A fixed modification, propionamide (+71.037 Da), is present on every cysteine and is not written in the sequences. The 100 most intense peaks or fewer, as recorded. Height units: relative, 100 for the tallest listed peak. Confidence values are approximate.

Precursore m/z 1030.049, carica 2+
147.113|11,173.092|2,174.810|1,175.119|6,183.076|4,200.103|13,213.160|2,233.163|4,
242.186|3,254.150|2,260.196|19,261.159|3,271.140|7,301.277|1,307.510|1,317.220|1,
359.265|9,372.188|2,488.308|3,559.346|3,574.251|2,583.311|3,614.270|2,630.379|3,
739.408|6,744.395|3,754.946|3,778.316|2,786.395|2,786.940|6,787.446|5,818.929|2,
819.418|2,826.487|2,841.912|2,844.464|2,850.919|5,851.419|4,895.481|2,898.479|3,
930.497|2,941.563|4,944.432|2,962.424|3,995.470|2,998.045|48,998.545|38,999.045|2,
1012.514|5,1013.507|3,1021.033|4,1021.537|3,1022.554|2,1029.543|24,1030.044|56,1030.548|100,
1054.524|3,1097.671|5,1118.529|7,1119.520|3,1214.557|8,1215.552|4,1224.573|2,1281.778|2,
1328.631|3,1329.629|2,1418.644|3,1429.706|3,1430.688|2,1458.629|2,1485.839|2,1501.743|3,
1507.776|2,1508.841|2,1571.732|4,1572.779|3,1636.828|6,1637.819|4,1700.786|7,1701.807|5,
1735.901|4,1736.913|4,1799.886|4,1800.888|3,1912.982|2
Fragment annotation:
y1	147.113
int. AT	173.092
b2-NH3	183.076
b2	200.103
int. VL	213.160
y2-H2O	242.186
y2	260.196
b3	271.140
y3	359.265
b4	372.188
y4	488.308
y5	559.346
b6	574.251
int. PLTAAE	583.311
y6	630.379
y15-CH4SO^2	754.946
b8	778.316
b16^2	786.395
y15^2	786.940
y15^2 iso1	787.446
b17-H2O^2	841.912
y16^2	844.464
b17^2	850.919
b17^2 iso1	851.419
y18^2	930.497
y9	941.563
b10	962.424
parent-CH4SO^2	998.045
parent-CH4SO^2 iso1	998.545
parent-CH4SO^2 iso2	999.045
parent-H2O^2	1021.033
parent-H2O^2 iso1	1021.537
parent^2	1030.044
parent^2 iso1	1030.548
b11-CH4SO	1054.524
y10	1097.671
b11	1118.529
y12	1281.778
b14	1429.706
y14	1485.839
b16-CH4SO	1507.776
b17-CH4SO	1636.828
b17-CH4SO iso1	1637.819
b18-CH4SO	1735.901
b18-CH4SO iso1	1736.913
b18	1799.886
b18 iso1	1800.888
b19	1912.982
Plausible peptides: {"AQATDSGM[+15.9949]AIRPLTAAEVLK": 0.99}
Elemental formula: C87H151N25O30S
Monoisotopic mass: 2058.0779 Da
Matched intensity: 77%
From protein: ABC transporter domain-containing protein (PANT1444_LOCUS4614, A0A7S0E6W2)
Residues: 250-269
Measured neutral mass: 2058.083 Da
Order not fixed by the main ion series: A1-Q2, G7-M8, A9-I10, P12-T14

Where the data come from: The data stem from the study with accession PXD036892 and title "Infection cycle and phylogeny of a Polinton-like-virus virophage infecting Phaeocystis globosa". The study isolates and characterises a virophage (PgVV-14T) that co-infects the alga Phaeocystis globosa together with the giant virus PgV-14T. Proteomics was done on purified viral particles, a virophage-only lysate, and infected versus control cells at early, middle and late infection (4, 6 and 8 h). Recorded for this sample: method: Q Exactive HF. The protein sample was treated with trypsin for digestion. The fragmentation method was HCD.